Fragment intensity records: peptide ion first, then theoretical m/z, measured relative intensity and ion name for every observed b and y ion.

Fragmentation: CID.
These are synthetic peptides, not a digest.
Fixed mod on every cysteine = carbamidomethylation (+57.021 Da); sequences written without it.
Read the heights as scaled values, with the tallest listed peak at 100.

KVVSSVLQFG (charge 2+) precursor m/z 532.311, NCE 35
x: 223.108; ab: 38; ann: y2
x: 228.171; ab: 2; ann: b2
x: 327.239; ab: 16; ann: b3
x: 351.166; ab: 12; ann: y3
x: 357.231; ab: 2; ann: b7(2+)
x: 414.271; ab: 5; ann: b4
x: 421.261; ab: 10; ann: b8(2+)
x: 464.250; ab: 16; ann: y4
x: 494.795; ab: 100; ann: b9(2+)
x: 501.303; ab: 6; ann: b5
x: 563.319; ab: 5; ann: y5
x: 600.372; ab: 26; ann: b6
x: 650.351; ab: 4; ann: y6
x: 713.456; ab: 31; ann: b7
x: 737.383; ab: 19; ann: y7
x: 836.451; ab: 6; ann: y8
x: 841.514; ab: 97; ann: b8

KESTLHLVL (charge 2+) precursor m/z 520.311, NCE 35
x: 231.170; ab: 16; ann: y2
x: 241.160; ab: 2; ann: y4(2+)
x: 258.145; ab: 2; ann: b2
x: 344.254; ab: 3; ann: y3
x: 345.177; ab: 1; ann: b3
x: 348.687; ab: 28; ann: b6(2+)
x: 391.742; ab: 3; ann: y7(2+)
x: 405.229; ab: 73; ann: b7(2+)
x: 446.225; ab: 16; ann: b4
x: 454.764; ab: 100; ann: b8(2+)
x: 481.313; ab: 11; ann: y4
x: 559.309; ab: 6; ann: b5
x: 594.397; ab: 1; ann: y5
x: 695.445; ab: 1; ann: y6
x: 696.367; ab: 20; ann: b6
x: 782.477; ab: 7; ann: y7
x: 809.452; ab: 33; ann: b7
x: 908.520; ab: 5; ann: b8
x: 911.520; ab: 11; ann: y8

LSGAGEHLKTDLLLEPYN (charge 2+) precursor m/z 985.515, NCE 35
x: 296.124; ab: 4; ann: y2
x: 393.177; ab: 44; ann: y3
x: 522.219; ab: 8; ann: y4
x: 635.304; ab: 3; ann: y5
x: 652.305; ab: 4; ann: b7
x: 659.866; ab: 1; ann: y11(2+)
x: 668.367; ab: 3; ann: b13(2+)
x: 724.909; ab: 4; ann: b14(2+)
x: 728.396; ab: 1; ann: y12(2+)
x: 748.388; ab: 4; ann: y6
x: 765.389; ab: 11; ann: b8
x: 789.430; ab: 17; ann: b15(2+)
x: 821.428; ab: 2; ann: y14(2+)
x: 837.957; ab: 11; ann: b16(2+)
x: 861.472; ab: 3; ann: y7
x: 885.457; ab: 5; ann: y16(2+)
x: 893.484; ab: 6; ann: b9
x: 919.488; ab: 31; ann: b17(2+)
x: 928.973; ab: 2; ann: y17(2+)
x: 1077.546; ab: 1; ann: y9
x: 1109.559; ab: 8; ann: b11
x: 1205.641; ab: 6; ann: y10
x: 1222.643; ab: 13; ann: b12
x: 1318.725; ab: 4; ann: y11
x: 1335.727; ab: 25; ann: b13
x: 1448.811; ab: 43; ann: b14
x: 1455.784; ab: 2; ann: y12
x: 1577.853; ab: 100; ann: b15